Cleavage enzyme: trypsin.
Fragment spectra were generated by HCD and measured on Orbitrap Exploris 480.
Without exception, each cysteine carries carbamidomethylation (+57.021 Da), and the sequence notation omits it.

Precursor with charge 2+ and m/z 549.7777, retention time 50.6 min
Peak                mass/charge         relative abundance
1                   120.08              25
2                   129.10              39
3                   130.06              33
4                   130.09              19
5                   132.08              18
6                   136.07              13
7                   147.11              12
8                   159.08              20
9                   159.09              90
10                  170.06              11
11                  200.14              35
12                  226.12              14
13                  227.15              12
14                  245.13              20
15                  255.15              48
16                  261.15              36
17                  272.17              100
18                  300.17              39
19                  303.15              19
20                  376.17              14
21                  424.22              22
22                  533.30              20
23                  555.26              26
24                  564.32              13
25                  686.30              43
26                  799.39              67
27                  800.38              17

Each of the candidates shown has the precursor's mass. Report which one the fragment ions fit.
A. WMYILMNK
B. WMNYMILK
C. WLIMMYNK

The answer is C.

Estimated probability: 0.99
Interpreted peaks: 272.17 (a2), 159.09 (imm W), 799.39 (y6), 686.30 (y5), 300.17 (b2), 129.10 (y1-H2O), 261.15 (y2), 555.26 (y4), 424.22 (y3), 245.13 (int. IM), 130.09 (y1-NH3), 376.17 (int. IMM), 136.07 (imm Y), 147.11 (y1)